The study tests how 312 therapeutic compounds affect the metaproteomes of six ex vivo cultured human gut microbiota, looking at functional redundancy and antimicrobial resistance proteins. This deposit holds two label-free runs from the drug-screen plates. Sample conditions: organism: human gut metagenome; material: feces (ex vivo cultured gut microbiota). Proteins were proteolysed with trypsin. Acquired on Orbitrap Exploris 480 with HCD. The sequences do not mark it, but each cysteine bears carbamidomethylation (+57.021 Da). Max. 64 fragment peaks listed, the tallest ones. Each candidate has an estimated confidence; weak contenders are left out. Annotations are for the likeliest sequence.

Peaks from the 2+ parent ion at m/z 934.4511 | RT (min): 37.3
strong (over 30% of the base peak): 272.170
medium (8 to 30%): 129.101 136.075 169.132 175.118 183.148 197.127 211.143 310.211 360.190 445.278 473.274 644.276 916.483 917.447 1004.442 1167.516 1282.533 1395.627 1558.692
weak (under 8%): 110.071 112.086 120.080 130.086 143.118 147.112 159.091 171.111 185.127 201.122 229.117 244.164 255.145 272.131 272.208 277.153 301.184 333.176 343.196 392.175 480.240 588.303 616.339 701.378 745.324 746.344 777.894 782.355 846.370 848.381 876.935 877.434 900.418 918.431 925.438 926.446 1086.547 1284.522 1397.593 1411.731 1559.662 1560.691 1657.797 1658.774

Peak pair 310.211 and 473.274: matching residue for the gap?
The step is 163.063; tyrosine (Y) has residue mass 163.063 and matches it.

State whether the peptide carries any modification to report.
None.

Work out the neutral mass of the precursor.
First m/z − 1.00728, then × 2: 1866.888 Da.

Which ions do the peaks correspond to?
* 175.118 = y1 +R
* 272.170 = y2 +P
* 644.276 = y5 +PCD
* 745.324 = y6 +T
* 846.370 = y7 +T
* 1004.442 = y9 +SA
* 1167.516 = y10 +Y
* 1282.533 = y11 +D
* 1395.627 = y12 +L
* 1558.692 = y13 +Y
* 211.143 = b2 +LP
* 310.211 = b3 +V
* 473.274 = b4 +Y
* 701.378 = b6 +LD
* 255.145 = y2-17
* 183.148 = a2
* 445.278 = a4
* 925.438 = parent-18^2
* 169.132 = PV-28 internal
* 197.127 = PV internal
* 201.122 = LD-28 internal
* 229.117 = LD internal
* 277.153 = YL internal
* 360.190 = PVY internal
* 588.303 = PVYLD internal
* 112.086 = imm. R-17
* 136.075 = imm. Y

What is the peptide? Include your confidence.
  LPVYLDYSATTPCDPR	high, 99%

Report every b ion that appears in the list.
b2, b3, b4 and b6.

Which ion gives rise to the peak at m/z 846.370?
The ion at m/z 846.370 is y7, corresponding to the last 7 residues (TTPCDPR), charge 1+.

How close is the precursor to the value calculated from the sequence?
The expected m/z is 934.4484, making the error +2.9 ppm.

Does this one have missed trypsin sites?
Missed sites: 0.